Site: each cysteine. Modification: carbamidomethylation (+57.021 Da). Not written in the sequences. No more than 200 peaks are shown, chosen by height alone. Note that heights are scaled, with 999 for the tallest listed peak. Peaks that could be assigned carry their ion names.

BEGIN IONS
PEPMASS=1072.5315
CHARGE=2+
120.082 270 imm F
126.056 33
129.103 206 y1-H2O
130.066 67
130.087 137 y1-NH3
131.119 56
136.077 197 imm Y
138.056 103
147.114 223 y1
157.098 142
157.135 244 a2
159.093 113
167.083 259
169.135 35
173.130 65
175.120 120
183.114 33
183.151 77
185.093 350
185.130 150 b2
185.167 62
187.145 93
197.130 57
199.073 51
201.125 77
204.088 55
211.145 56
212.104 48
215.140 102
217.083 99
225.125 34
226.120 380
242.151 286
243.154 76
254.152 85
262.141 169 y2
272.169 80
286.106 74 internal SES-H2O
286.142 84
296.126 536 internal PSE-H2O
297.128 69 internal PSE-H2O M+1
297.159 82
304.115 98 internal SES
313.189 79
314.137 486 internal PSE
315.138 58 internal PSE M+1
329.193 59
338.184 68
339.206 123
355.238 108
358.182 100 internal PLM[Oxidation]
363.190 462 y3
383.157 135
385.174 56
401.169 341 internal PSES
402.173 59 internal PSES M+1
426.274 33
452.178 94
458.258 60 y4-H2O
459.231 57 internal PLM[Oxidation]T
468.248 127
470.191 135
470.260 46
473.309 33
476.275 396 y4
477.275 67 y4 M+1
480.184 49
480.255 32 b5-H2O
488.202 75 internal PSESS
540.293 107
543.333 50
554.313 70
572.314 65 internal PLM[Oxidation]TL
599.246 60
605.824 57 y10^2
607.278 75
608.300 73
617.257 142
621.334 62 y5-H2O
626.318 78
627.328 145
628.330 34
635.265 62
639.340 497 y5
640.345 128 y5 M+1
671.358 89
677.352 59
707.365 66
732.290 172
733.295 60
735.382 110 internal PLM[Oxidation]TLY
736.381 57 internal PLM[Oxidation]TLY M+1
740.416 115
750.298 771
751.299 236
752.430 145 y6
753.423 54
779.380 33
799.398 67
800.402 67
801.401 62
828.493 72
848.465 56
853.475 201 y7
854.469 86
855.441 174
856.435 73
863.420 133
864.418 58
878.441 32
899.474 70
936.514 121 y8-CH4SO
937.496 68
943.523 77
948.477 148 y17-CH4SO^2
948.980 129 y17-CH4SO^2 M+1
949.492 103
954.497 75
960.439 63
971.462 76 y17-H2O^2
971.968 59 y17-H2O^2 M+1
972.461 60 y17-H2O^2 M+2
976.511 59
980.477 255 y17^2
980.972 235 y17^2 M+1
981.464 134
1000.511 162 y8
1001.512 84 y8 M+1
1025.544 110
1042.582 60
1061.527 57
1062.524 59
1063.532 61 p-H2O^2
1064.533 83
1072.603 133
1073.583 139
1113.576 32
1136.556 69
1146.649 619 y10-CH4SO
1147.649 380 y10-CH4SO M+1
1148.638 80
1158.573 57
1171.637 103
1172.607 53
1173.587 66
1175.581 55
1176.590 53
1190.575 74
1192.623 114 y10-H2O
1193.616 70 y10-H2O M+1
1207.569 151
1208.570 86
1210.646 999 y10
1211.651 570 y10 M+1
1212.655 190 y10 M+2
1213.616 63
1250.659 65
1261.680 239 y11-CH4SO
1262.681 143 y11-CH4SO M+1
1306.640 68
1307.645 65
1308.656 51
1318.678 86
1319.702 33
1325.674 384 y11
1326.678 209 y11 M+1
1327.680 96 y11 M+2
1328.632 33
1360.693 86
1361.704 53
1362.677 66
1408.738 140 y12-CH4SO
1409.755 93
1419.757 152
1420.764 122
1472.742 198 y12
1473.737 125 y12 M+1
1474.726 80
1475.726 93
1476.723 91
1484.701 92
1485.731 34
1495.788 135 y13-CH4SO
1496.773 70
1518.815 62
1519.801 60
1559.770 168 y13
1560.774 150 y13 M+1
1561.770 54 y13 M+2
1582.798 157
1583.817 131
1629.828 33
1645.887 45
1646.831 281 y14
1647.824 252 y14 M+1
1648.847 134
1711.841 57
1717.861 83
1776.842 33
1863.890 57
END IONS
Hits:
1) ALPSESSFDPLM[Oxidation]TLYLTDK, 0.99
Modified residues: oxidation on M12; Formula: C96H150N20O33S; Precursor mass error: +4.2 ppm; Matched intensity: 51%; Bonds covered: 14 of 18; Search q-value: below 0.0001; From protein: Dihydroorotase, mitochondrial (PYR4, O04904); Residues: 93-111; Organism: Arabidopsis thaliana; Neutral mass: 2143.048 Da; Residues the ladder does not order: A1-L2, P3-E5, P10-L11

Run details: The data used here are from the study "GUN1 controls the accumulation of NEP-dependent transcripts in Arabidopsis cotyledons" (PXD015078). Source species: Arabidopsis thaliana. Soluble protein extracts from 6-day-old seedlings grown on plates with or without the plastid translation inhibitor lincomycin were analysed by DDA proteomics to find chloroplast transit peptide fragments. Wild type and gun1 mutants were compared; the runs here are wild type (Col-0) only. Sample conditions: strain: Col-0; genotype: wild type; material: seedlings (cotyledons); treatment: lincomycin; time: 6 days after sowing; extract: soluble protein fraction. The digest was prepared with trypsin. Note that the instrument was Q Exactive.